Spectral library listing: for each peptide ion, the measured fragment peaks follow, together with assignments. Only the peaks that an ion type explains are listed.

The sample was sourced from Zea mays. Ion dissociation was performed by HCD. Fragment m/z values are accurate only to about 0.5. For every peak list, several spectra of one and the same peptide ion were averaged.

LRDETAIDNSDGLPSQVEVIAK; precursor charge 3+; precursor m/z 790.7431
{970.62, 999} y9
{1287.62, 463} b12
{971.60, 420} y9+i
{640.38, 345} y6-H2O
{799.54, 274} b7
{914.53, 262} b8
{1288.65, 252} b12+i
{686.44, 226} b6
{1400.72, 195} b13
{873.62, 161} y8
{147.10, 149} y1
{915.49, 147} b8+i
{331.22, 136} y3
{786.54, 124} y7
{313.27, 123} y3-H2O
{658.57, 117} y6
{385.35, 115} b3
{430.26, 107} y4
{641.38, 107} y6-H2O+i
{1140.67, 103} y11
{1028.62, 103} b9
{1230.57, 98} b11
{218.19, 94} y2
{1401.71, 89} b13+i
{1231.53, 87} b11+i
Conf.: firm, 99%

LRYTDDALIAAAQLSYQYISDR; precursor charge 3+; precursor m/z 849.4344
{948.63, 999} b8
{1031.59, 928} y8
{1032.58, 433} y8+i
{1144.67, 417} y9
{835.53, 390} b7
{944.53, 368} y7
{1061.66, 328} b9
{175.16, 315} y1
{1272.73, 294} y10
{653.46, 265} y5
{764.50, 263} b6
{1145.66, 255} y9+i
{377.24, 250} y3
{781.50, 223} y6
{1274.75, 207} b12
{945.59, 199} y7+i
{1132.68, 194} b10
{1343.76, 188} y11
{1273.71, 172} y10+i
{1203.72, 166} b11
{1062.68, 154} b9+i
{836.52, 151} b7+i
{920.61, 133} a8
{758.59, 122} b14²⁺
{1402.81, 121} b13
{1133.71, 111} b10+i
{1344.76, 110} y11+i
{1275.74, 106} b12+i
{242.26, 105} a2
{1255.68, 104} y10-NH3
{602.55, 102} b11²⁺
{649.46, 95} b5
{1204.75, 92} b11+i
{1414.81, 89} y12
{782.51, 85} y6+i
{290.26, 64} y2
{360.25, 53} y3-NH3
{1254.66, 39} y10-H2O
Conf.: firm, 99%

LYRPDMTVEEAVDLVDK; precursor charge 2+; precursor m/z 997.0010
{1519.79, 999} b13
{262.19, 778} y2
{653.52, 746} b11²⁺
{645.41, 685} b5
{136.03, 559} imm(Y)
{361.30, 508} y3
{1105.61, 495} b9
{976.54, 450} b8
{474.37, 431} y4
{1520.84, 412} b13+i
{1234.62, 410} b10
{760.56, 396} b13²⁺
{1305.73, 394} b11
{147.22, 392} y1
{589.44, 382} y5
{433.41, 380} b3
{553.39, 369} b9²⁺
{988.32, 325} prec-H2O²⁺
{1732.06, 291} b15
{1632.90, 290} b14
Conf.: firm, 99%